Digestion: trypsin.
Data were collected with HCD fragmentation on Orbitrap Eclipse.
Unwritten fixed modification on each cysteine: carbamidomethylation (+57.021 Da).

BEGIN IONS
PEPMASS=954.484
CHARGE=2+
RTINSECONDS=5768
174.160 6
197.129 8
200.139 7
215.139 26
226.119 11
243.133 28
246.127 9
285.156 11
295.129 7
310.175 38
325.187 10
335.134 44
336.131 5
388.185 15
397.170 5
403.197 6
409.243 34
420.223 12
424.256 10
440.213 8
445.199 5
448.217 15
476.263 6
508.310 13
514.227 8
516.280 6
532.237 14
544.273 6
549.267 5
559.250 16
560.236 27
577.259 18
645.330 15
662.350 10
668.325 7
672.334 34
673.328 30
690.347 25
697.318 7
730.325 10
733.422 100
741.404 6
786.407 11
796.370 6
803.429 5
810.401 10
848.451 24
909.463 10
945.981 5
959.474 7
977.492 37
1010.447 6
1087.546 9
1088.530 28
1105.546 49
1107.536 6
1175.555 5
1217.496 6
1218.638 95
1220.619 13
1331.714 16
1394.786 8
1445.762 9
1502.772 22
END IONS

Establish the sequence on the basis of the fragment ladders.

From precursor m/z 954.484 and charge 2+, the neutral mass comes to 1906.953 Da.

y ions read from the C-terminal end; the starting point is water plus a proton (19.018):
y2 310.175: +291.157 = a mass that would fit K + Y
y3 409.243: +99.068 = V
y4 508.310: +99.067 = V
y6 733.422: +225.112 = a mass that would fit P + Q
y7 848.451: +115.029 = D
y8 977.492: +129.041 = E
y9 1105.546: +128.054 = Q
y10 1218.638: +113.092 = L/I
y11 1331.714: +113.076 = L/I
y12 1445.762: +114.048 = N
y13 1502.772: +57.010 = G
Gap between the last y ion and the whole peptide (MH+): 405.19 = a gap that this step does not resolve

Start at 1.007 (a proton) and follow the b series from the N-terminus:
b2 243.133: +242.126 = a mass that would fit E + L/I, or K + N
b? 577.259: +334.126 = a gap that this step does not resolve
b? 690.347: +113.088 = L/I
b? 803.429: +113.082 = L/I
b? 1175.555: +372.126 = a gap that this step does not resolve

The complement of y 1502.772 lies 163.06 from b 243.133: Y

From these steps alone: <gap 242.126>YGNLLQED<gap 225.112>VV<gap 291.157>. L stands for leucine or isoleucine, which have the same mass.

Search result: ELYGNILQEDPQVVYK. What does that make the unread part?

- EL: calculated 242.127, observed 242.126
- PQ: calculated 225.111, observed 225.112
- YK: calculated 291.158, observed 291.157
Its calculated mass is 1906.968 Da, and the precursor gives 1906.953.

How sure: 99%
Peaks accounted for: 733.422: y6; 1218.638: y10; 1105.546: y9; 335.134: int. YGN; 310.175: y2; 977.492: y8; 409.243: y3; 672.334: b6-H2O; 243.133: b2; 1088.530: y9-NH3; 560.236: b5-NH3; 215.139: a2; 690.347: b6; 848.451: y7; 1502.772: y13; 577.259: b5; 559.250: b5-H2O; 1331.714: y11; 448.217: int. LYGN; 388.185: b3-H2O; 508.310: y4; 786.407: b7-NH3; 226.119: int. PQ; 285.156: int. GNI; 325.187: int. PQV; 662.350: a6; 424.256: int. PQVV; 1445.762: y12; 1087.546: y9-H2O; 440.213: int. DPQV; 959.474: y8-H2O; 544.273: y9-H2O²⁺; 549.267: a5; 803.429: b7; 945.981: p-NH3²⁺; 1175.555: b10